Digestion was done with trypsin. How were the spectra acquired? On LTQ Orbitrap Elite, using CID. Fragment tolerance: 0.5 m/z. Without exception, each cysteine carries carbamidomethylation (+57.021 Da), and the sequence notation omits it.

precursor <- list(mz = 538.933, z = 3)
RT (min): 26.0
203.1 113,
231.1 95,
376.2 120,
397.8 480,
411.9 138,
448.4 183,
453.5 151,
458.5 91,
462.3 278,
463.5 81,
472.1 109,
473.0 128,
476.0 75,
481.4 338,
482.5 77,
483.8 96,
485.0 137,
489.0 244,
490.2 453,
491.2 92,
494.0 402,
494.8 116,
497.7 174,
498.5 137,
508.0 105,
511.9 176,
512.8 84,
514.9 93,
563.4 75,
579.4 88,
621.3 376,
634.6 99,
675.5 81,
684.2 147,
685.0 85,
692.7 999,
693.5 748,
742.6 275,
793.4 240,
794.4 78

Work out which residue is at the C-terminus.
R = arginine.

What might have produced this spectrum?
MVVQHNLTAMNSNR
ID confidence: very high, 99%

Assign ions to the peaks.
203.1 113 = a2,
231.1 95 = b2,
376.2 120 = y3,
397.8 480 = ?,
411.9 138 = b7++,
448.4 183 = ?,
453.5 151 = ?,
458.5 91 = ?,
462.3 278 = b8++ or y12+++,
463.5 81 = ?,
472.1 109 = ?,
473.0 128 = ?,
476.0 75 = ?,
481.4 338 = ?,
482.5 77 = ?,
483.8 96 = ?,
485.0 137 = ?,
489.0 244 = b9-H2O++,
490.2 453 = y4,
491.2 92 = y4 isotope,
494.0 402 = ?,
494.8 116 = ?,
497.7 174 = b9++,
498.5 137 = ?,
508.0 105 = ?,
511.9 176 = ?,
512.8 84 = ?,
514.9 93 = ?,
563.4 75 = b10++,
579.4 88 = y10++,
621.3 376 = y5,
634.6 99 = ?,
675.5 81 = ?,
684.2 147 = ?,
685.0 85 = ?,
692.7 999 = y12++,
693.5 748 = ?,
742.6 275 = y13++,
793.4 240 = y7,
794.4 78 = y7 isotope